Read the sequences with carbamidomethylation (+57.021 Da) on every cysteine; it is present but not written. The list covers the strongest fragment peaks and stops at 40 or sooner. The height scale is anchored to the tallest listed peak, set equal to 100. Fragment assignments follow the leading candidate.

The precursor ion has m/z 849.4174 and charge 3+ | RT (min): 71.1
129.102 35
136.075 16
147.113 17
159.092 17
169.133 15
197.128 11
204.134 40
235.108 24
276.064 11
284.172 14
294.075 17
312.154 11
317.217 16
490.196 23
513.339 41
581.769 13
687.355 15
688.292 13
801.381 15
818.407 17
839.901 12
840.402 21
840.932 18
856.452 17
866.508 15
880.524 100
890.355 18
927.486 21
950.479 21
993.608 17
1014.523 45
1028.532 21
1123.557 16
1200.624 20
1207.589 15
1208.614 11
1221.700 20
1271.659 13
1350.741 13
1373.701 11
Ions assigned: 147.113 (y1 +K) | 1123.557 (y10) | 1373.701 (y12 +IH) | 687.355 (y12 2+) | 950.479 (y17 2+) | 129.102 (y1-H2O) | 159.092 (immonium W)
First choice: GAWM(ox)ANPAMVQIHPTCIPVHGDK
Posterior probability: 0.60
Other possibilities: another sequence or form 0.40
Likely co-fragmented peptide: YALENNLPSVTLVHK, charge 2, m/z 849.46; its peaks: 235.108 (b2) | 284.172 (y2) | 818.407 (b7) | 880.524 (y8) | 993.608 (y9) | 1221.700 (y11) | 1350.741 (y12)

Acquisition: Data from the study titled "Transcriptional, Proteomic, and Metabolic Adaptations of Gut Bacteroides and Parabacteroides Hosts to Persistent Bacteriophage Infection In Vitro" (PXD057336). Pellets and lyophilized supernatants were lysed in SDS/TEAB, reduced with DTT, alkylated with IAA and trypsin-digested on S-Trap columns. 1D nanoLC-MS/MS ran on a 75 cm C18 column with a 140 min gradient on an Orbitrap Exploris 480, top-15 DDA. Protein digestion was performed with trypsin. The mass spectrometer used was Orbitrap Exploris 480, with HCD as the fragmentation method.